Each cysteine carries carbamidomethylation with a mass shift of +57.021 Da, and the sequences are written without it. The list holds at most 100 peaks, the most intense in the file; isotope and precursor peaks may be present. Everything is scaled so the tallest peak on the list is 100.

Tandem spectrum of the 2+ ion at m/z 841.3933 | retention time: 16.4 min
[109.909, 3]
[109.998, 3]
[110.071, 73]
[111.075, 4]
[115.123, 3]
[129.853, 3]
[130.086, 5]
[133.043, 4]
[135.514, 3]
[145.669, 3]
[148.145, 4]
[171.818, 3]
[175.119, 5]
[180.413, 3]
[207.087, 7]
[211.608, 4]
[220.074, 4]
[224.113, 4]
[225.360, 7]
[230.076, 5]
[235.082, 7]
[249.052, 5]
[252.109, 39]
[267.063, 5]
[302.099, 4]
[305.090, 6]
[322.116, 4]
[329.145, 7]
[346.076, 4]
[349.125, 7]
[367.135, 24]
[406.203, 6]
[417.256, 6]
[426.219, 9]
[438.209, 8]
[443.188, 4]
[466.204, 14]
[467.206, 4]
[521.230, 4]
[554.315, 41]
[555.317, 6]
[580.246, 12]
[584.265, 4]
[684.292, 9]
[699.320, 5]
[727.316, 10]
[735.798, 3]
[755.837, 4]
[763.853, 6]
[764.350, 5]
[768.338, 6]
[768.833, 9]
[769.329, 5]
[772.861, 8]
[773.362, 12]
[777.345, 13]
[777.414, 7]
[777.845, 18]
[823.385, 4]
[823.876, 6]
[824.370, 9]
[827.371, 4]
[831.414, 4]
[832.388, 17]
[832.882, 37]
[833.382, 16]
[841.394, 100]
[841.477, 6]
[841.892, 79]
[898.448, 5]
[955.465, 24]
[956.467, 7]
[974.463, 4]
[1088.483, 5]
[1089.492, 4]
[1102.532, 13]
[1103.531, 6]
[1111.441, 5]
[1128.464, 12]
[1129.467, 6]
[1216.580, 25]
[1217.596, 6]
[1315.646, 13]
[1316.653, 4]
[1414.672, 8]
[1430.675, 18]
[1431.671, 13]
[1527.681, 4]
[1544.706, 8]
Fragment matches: y3 +NRK (417.256), y4 +H (554.315), y7 +TQD (898.448), y8 +G (955.465), y9 +F (1102.532), y10 +N (1216.580), y11 +V (1315.646), y12 +D (1430.675), y13 +N (1544.706), y13²⁺ (772.861), b2 +HN (252.109), b3 +D (367.135), b4 +V (466.204), b5 +N (580.246), b6 +F (727.316), b10 (1128.464), b13²⁺ +HNR (768.338), y1-NH3 (130.086), y13-NH3 (1527.681), y13-H2O²⁺ (763.853), b2-NH3 (235.082), b3-H2O (349.125), b10-NH3 (1111.441), a2 (224.113), a4 (438.209), a6 (699.320), precursor-H2O²⁺ (832.388), precursor-NH3²⁺ (832.882), precursor²⁺ (841.394), int(ND) (230.076), int(NDV) (329.145), int(NDVN) (443.188), imm(H) (110.071), imm(H) isotope (111.075), b4 isotope (467.206), y4 isotope (555.317), y13-H2O²⁺ isotope (764.350), b13²⁺ isotope (768.833), b13²⁺ 2nd isotope (769.329), y13²⁺ isotope (773.362), precursor-NH3²⁺ isotope (833.382), precursor²⁺ isotope (841.892), y8 isotope (956.467), y9 isotope (1103.531), b10 isotope (1129.467), y11 isotope (1316.653), y12 isotope (1431.671)
Suggested sequence: HNDVNFGTQDHNRK 99%
Calculated monoisotopic mass: 1680.7717 Da
Error: +0.2 ppm
Share of listed intensity explained: 77%
Bond coverage: 10 of 13
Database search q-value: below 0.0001
Precursor neutral mass: 1680.772 Da
Stretches of unproven order: T8-D10, N12-R13

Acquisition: Proteins were digested with trypsin. MS/MS on Q Exactive HF, fragmentation by HCD.